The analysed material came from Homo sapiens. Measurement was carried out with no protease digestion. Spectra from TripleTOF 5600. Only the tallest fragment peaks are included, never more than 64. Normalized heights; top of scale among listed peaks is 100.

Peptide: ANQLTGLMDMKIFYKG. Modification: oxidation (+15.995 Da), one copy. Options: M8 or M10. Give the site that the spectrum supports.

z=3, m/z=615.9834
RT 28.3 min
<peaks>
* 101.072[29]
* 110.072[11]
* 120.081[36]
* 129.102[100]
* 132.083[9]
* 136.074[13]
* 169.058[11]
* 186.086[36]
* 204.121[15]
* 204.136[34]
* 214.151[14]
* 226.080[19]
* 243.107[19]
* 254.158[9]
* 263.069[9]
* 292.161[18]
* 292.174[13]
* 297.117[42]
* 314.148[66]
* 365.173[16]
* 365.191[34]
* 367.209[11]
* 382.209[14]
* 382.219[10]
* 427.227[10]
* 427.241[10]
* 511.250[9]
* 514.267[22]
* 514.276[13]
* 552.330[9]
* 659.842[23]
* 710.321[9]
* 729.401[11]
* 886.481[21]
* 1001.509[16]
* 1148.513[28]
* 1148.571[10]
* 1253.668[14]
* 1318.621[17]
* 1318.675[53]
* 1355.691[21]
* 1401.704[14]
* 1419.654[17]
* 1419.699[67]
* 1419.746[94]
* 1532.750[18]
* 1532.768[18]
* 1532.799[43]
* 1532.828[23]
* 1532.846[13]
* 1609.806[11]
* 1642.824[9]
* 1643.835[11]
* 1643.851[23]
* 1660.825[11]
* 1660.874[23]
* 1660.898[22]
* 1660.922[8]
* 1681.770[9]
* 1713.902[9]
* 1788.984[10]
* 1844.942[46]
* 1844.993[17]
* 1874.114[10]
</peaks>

Placement on M8 fits y7 at 886.481 and y8 at 1001.509; placement on M10 does not. The modification lies on M8, hence ANQLTGLM[Oxidation]DMKIFYKG.

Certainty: firm, 98%
Peak assignments:
101.07: imm(Q)
120.08: imm(F)
136.07: imm(Y)
169.06: b2-NH3
186.09: b2
204.14: y2
243.11: internal NQ
263.07: internal M[Oxidation]D
297.12: b3-NH3
314.15: b3
367.21: y3
427.23: b4
511.25: b5-NH3
514.27: y4
552.33: internal KIFY
659.84: y11++
886.48: y7
1001.51: y8
1148.57: y9
1318.68: y11
1401.70: y12-H2O
1419.70: y12
1532.80: y13
1642.82: b14
1643.84: y14-NH3
1660.83: y14